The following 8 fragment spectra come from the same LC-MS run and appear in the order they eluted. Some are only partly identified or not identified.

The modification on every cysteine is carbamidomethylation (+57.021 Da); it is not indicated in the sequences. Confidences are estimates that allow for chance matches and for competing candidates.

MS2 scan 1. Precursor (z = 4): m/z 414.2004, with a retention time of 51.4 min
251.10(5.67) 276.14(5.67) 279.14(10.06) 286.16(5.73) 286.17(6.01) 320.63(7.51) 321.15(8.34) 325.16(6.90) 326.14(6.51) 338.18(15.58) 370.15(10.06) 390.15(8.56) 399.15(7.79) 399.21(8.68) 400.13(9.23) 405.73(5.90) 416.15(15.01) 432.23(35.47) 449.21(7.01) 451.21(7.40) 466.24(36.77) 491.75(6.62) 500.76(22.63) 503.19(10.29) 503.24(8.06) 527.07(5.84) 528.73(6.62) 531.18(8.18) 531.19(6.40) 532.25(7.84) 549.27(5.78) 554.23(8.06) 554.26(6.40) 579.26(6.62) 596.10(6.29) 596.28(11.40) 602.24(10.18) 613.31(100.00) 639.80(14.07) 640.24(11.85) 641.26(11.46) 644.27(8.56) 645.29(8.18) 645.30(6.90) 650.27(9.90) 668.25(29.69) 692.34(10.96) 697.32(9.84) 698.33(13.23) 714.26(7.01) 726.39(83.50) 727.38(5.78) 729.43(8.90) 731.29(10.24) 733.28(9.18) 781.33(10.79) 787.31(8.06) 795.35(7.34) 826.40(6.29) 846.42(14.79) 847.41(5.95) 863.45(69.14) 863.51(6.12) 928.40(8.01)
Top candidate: LFDYDHHIFQYR
How sure: 0.99
Elemental formula: C79H104N20O20
Stretches of unproven order: L1-F2, Y4-D5, Y11-R12
Fragment annotation: y2 = 338.18, y3 = 466.24, y4 = 613.31, y5 = 726.39, y6 = 863.45, y6++ = 432.23, y7++ = 500.76, y9++ = 639.80, y10++ = 697.32, b7 = 928.40, y2-NH3 = 321.15, y3-NH3 = 449.21, y4-NH3 = 596.28, y6-NH3 = 846.42, y8-H2O++ = 549.27, int. DHH = 390.15, int. DHHI = 503.24

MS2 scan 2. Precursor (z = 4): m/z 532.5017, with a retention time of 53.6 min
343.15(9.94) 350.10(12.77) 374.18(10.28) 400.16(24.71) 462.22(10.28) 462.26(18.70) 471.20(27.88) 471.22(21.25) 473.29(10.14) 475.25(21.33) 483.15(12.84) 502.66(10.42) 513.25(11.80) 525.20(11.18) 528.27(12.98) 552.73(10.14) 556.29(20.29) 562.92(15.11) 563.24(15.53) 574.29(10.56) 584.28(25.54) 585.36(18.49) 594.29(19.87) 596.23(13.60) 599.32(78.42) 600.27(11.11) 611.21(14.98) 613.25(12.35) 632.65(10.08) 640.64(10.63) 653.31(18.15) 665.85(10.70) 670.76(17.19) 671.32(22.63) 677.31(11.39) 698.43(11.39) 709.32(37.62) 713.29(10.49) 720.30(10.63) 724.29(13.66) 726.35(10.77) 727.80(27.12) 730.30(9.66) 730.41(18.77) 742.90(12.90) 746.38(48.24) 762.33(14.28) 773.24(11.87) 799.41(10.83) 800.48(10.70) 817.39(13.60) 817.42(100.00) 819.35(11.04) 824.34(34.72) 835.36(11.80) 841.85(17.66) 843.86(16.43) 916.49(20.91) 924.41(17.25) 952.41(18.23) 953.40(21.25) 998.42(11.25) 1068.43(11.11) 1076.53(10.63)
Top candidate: VDLIHDDDQCVAFHDISK
How sure: 0.90
Elemental formula: C91H139N25O32S
Stretches of unproven order: V1-I4, H5-D8, D15-K18
Fragment annotation: y4 = 462.26, y5 = 599.32, y6 = 746.38, y7 = 817.42, y8 = 916.49, y9 = 1076.53, y14++ = 843.86, b8++ = 462.22, y7-H2O = 799.41, y10-NH3++ = 594.29, y12-NH3++ = 709.32, y14-NH3++ = 835.36, int. FHD = 400.16, int. AFHD = 471.20, int. FHDI = 513.25

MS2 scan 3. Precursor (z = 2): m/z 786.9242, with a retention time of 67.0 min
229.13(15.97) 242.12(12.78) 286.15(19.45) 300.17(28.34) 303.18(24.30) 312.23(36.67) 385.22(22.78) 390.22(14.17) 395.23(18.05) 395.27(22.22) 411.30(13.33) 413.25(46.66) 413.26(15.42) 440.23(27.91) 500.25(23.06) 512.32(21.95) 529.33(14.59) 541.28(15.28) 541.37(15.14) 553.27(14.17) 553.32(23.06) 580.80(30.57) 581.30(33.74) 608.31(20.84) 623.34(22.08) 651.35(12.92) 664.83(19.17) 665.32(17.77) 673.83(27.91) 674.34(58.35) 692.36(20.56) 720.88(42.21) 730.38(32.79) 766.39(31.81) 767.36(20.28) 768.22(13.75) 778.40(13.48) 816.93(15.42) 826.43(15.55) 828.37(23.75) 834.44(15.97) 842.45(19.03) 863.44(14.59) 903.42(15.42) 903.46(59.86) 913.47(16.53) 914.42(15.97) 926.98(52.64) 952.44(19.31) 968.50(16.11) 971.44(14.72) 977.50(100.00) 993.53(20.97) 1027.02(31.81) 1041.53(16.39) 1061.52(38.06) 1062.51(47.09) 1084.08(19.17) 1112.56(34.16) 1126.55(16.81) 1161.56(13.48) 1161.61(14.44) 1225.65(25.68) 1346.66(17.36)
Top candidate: LLWVSAHWGQFTK
How sure: 0.99
Elemental formula: C77H109N19O17
Stretches of unproven order: S5-A6, G9-Q10, F11-K13
Fragment annotation: y3 = 395.23, y6 = 766.39, y7 = 903.46, y9 = 1061.52, y10++ = 580.80, y11 = 1346.66, y11++ = 673.83, y12++ = 730.38, b3 = 413.25, b4 = 512.32, b8 = 993.53, y11-H2O++ = 664.83, y11-NH3++ = 665.32, b10-NH3 = 1161.61, b10-NH3++ = 581.30, precursor-NH3++ = 778.40

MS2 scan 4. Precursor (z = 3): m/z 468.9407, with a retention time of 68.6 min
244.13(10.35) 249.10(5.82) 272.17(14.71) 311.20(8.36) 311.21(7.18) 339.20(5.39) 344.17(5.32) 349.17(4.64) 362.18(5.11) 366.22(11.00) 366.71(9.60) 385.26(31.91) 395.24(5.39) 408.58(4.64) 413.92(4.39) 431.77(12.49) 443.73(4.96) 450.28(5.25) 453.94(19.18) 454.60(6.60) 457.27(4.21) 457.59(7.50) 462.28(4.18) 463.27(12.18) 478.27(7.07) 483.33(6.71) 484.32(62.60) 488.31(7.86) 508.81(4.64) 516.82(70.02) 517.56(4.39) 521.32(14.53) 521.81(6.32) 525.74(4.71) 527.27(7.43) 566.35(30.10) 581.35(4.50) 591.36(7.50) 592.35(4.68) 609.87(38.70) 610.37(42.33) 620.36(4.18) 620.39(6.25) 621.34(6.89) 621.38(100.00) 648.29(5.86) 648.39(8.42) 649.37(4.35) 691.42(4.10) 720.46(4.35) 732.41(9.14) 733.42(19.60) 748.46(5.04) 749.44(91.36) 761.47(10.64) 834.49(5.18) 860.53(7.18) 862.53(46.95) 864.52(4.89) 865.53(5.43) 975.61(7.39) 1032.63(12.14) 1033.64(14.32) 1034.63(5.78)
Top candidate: WSVGLLQHVLPR
How sure: 0.99
Elemental formula: C66H105N19O15
Stretches of unproven order: P11-R12
Fragment annotation: y2 = 272.17, y3 = 385.26, y4 = 484.32, y5 = 621.38, y5++ = 311.20, y6 = 749.44, y7 = 862.53, y7++ = 431.77, y8 = 975.61, y8++ = 488.31, y9 = 1032.63, y9++ = 516.82, y10++ = 566.35, y11++ = 609.87, y6-NH3 = 732.41, y6-NH3++ = 366.71, precursor-NH3+++ = 463.27, int. SVG = 244.13, y11++ iso1 = 610.37

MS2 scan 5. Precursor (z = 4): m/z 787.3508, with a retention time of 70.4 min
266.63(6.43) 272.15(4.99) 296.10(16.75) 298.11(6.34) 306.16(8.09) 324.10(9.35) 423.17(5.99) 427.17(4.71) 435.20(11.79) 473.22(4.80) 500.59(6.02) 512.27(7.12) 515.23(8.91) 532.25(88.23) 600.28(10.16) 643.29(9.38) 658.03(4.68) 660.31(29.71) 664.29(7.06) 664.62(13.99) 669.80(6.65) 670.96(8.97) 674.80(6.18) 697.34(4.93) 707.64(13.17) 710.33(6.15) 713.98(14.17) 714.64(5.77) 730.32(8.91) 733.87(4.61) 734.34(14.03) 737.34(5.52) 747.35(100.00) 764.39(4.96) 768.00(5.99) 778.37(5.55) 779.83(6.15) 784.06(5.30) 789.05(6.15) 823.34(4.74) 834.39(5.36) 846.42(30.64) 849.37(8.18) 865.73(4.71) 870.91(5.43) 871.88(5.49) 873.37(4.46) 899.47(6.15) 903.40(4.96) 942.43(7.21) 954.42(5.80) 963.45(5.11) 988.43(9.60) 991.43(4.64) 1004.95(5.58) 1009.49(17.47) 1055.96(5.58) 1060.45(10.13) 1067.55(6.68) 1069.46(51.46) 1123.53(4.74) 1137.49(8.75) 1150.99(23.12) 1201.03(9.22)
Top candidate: CYVM[Oxidation]TIHDIGCSHSVFTEFVSQPEMR
How sure: 0.45
Alternative assignments: CYVM[Oxidation]TIHDLGCSHSVFTEFVSQPEMR (0.45)
Leucine and isoleucine cannot be told apart here.
Fragment annotation, assuming the first: y2 = 306.16, y3 = 435.20, y4 = 532.25, y4++ = 266.63, y5 = 660.31, y6 = 747.35, y7 = 846.42, b2 = 324.10, b3 = 423.17, b19++ = 1150.99, b25+++ = 991.43, y4-NH3 = 515.23, y5-NH3 = 643.29, y6-NH3 = 730.32, a2 = 296.10

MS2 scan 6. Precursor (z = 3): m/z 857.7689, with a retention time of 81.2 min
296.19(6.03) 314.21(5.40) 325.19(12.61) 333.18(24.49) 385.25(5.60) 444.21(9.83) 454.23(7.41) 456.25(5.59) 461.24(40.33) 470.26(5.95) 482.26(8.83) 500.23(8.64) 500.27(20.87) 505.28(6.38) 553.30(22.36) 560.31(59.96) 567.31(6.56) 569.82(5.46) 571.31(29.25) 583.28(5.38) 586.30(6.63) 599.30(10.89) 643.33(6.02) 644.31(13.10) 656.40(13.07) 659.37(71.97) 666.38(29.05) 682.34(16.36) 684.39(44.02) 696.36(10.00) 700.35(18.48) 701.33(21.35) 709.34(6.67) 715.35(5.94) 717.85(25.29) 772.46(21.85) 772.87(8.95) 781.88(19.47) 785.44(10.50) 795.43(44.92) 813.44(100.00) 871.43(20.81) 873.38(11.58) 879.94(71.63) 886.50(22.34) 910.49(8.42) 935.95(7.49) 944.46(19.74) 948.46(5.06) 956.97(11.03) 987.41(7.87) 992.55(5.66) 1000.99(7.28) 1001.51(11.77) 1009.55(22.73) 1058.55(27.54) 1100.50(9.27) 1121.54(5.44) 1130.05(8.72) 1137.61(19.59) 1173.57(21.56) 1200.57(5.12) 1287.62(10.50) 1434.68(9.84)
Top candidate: LTVADALEPVQFNDGDNIVVQGEK
How sure: 0.99
Elemental formula: C112H179N29O40
Stretches of unproven order: L1-V3, G15-D16, G22-K24
Fragment annotation: y3 = 333.18, y4 = 461.24, y5 = 560.31, y6 = 659.37, y7 = 772.46, y8 = 886.50, y10 = 1058.55, y11 = 1173.57, y12 = 1287.62, y12++ = 644.31, y13 = 1434.68, y13++ = 717.85, y14++ = 781.88, y16++ = 879.94, y17++ = 944.46, y18++ = 1000.99, b3 = 314.21, b4 = 385.25, b5 = 500.27, b6 = 571.31, b7 = 684.39, b8 = 813.44, b9 = 910.49, b10 = 1009.55, b11 = 1137.61, y4-NH3 = 444.21, y13-NH3++ = 709.34, y14-H2O++ = 772.87, y16-NH3++ = 871.43, y17-NH3++ = 935.95, b3-H2O = 296.19, b5-H2O = 482.26, b6-H2O = 553.30, b7-H2O = 666.38, b8-H2O = 795.43, a7 = 656.40, a8 = 785.44, int. PVQ = 325.19, int. EPVQ = 454.23, int. PVQFN = 586.30, int. PVQFND = 701.33

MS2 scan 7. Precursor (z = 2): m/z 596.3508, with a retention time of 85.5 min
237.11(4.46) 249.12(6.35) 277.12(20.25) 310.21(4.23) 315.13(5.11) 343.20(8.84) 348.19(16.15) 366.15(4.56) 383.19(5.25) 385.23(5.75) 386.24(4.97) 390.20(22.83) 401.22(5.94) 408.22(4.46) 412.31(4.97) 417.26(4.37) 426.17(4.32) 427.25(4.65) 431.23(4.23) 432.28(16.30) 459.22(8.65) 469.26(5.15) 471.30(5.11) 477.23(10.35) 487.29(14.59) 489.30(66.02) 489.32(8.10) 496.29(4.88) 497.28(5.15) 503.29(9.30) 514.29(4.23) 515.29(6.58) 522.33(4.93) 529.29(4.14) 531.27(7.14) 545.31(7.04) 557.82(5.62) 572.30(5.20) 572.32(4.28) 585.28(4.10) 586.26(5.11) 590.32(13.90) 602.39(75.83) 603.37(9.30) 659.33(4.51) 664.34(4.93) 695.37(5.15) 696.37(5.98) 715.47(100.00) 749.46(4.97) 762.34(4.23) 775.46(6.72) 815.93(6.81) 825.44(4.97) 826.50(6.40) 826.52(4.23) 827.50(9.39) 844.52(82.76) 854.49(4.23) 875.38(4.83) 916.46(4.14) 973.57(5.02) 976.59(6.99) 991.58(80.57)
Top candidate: SLFELIGTIAK
How sure: 0.99
Elemental formula: C56H94N12O16
Stretches of unproven order: S1-L2, T8-K11
Fragment annotation: y4 = 432.28, y5 = 489.30, y6 = 602.39, y7 = 715.47, y8 = 844.52, y9 = 991.58, y9++ = 496.29, b3 = 348.19, b4 = 477.23, b5 = 590.32, y5-H2O = 471.30, y8-H2O = 826.50, y8-NH3 = 827.50, y9-H2O = 973.57, y9-H2O++ = 487.29, b4-H2O = 459.22, b5-H2O = 572.30, int. FE-CO = 249.12, int. FE = 277.12, int. LFE = 390.20

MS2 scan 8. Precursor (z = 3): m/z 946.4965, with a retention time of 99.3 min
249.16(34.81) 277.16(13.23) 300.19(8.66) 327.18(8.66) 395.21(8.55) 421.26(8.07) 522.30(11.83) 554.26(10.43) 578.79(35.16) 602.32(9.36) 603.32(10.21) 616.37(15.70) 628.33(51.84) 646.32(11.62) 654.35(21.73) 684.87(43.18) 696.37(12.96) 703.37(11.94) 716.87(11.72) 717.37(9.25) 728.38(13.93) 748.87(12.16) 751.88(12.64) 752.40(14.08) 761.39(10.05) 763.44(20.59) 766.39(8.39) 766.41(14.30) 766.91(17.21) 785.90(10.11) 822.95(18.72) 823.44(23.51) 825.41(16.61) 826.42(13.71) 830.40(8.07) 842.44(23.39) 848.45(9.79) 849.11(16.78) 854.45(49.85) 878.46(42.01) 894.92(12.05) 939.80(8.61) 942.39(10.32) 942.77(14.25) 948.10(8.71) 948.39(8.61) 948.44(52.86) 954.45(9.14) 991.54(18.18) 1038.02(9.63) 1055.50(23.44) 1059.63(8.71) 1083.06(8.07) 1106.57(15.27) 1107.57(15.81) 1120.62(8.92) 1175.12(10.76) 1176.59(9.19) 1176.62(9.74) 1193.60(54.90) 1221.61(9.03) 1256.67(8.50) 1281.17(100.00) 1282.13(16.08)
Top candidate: LYPDIPRPFAFDVLSDLDFELLNK
How sure: 0.90
Elemental formula: C135H201N29O38
Stretches of unproven order: L1-Y2, P3-D4, P6-D12, E20-K24
Fragment annotation: y5 = 616.37, y6 = 763.44, y7 = 878.46, y8 = 991.54, y9 = 1106.57, y10 = 1193.60, y12++ = 703.37, y20++ = 1175.12, y22++ = 1281.17, y22+++ = 854.45, b2 = 277.16, b5 = 602.32, b12++ = 716.87, b13++ = 766.41, b14++ = 822.95, b18++ = 1038.02, y10-NH3 = 1176.59, y13-H2O++ = 751.88, a2 = 249.16, b13++ iso1 = 766.91, b14++ iso1 = 823.44, y9 iso1 = 1107.57

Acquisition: The sample material stems from Adineta vaga. Soluble protein extraction by Dounce lysis, dialysis, FASP tryptic digestion, nanoUHPLC (C18 25 cm) on timsTOF Pro (Bruker) nanoLC-MS/MS. The sample: material: whole animal soluble protein extract. The digest was prepared with trypsin. Instrument | timsTOF Pro.